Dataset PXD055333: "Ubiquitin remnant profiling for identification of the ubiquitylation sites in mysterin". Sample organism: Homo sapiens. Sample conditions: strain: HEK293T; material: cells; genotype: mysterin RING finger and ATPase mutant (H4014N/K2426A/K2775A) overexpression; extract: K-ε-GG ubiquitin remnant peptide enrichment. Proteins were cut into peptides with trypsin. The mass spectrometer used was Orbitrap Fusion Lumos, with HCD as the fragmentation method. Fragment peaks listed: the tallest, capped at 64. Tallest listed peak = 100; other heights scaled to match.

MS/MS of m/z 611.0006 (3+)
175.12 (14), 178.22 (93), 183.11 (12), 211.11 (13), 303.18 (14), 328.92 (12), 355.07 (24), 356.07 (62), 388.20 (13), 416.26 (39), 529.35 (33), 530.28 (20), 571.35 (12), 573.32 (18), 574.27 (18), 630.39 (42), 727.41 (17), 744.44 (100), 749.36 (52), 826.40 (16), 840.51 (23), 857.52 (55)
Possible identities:
1. KQMADTGK[GG]LNTLLQR (confidence 0.99)
Mods: a diglycine remnant of ubiquitin on K8
Formula: C76H135N25O25S
Theoretical neutral mass: 1829.9782 Da
Precursor mass error: +1.0 ppm
From protein: Heterogeneous nuclear ribonucleoprotein U (HNRNPU, Q00839)
Protein's organism: Homo sapiens
Residues the ladder does not order: K1-M3, A4-D5, T6-K8
Annotation:
175.12 14 y1
178.22 93 unknown
183.11 12 unknown
211.11 13 unknown
303.18 14 y2
328.92 12 unknown
355.07 24 unknown
356.07 62 unknown
388.20 13 b3
416.26 39 y3
529.35 33 y4
530.28 20 unknown
571.35 12 unknown
573.32 18 unknown
574.27 18 b5
630.39 42 y5
727.41 17 y6-NH3
744.44 100 y6
749.36 52 unknown
826.40 16 unknown
840.51 23 y7-NH3
857.52 55 y7